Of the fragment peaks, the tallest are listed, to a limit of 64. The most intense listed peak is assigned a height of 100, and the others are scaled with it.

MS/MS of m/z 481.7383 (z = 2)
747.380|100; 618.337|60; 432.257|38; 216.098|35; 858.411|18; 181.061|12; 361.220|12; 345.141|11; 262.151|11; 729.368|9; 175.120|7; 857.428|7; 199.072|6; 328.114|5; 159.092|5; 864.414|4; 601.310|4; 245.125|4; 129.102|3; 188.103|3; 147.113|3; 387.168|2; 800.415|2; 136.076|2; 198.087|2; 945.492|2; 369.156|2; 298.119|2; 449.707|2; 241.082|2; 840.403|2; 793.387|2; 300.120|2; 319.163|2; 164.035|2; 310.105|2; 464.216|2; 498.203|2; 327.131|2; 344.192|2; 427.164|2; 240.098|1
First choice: SQEWAVSR (0.99)
Mods: none; Chemical formula: C41H63N13O14; Theoretical neutral mass: 961.4617 Da; Precursor mass error: +0.3 ppm; Cleavages seen: 6 of 7; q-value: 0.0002; Stretches of unproven order: S1-Q2
Ions assigned:
| m/z | ion |
|---|---|
| 175.120 | y1 |
| 262.151 | y2 |
| 361.220 | y3 |
| 432.257 | y4 |
| 618.337 | y5 |
| 747.380 | y6 |
| 216.098 | b2 |
| 345.141 | b3 |
| 245.125 | y2-NH3 |
| 344.192 | y3-NH3 |
| 601.310 | y5-NH3 |
| 729.368 | y6-H2O |
| 857.428 | y7-H2O |
| 858.411 | y7-NH3 |
| 198.087 | b2-H2O |
| 199.072 | b2-NH3 |
| 327.131 | b3-H2O |
| 328.114 | b3-NH3 |
| 188.103 | a2 |
| 369.156 | int. EWA-H2O |
| 387.168 | int. EWA |
| 159.092 | immonium W |

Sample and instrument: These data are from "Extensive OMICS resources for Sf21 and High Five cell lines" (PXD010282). The study's record names Spodoptera frugiperda and Trichoplusia ni. Sample details: strain: High Five; material: cells; extract: tryptic peptides, high pH reversed-phase prefractionated; method: MaxQuant Andromeda peak list, HCD FTMS. Protease: trypsin. Charge deconvolution was applied to those fragments whose charge was readable.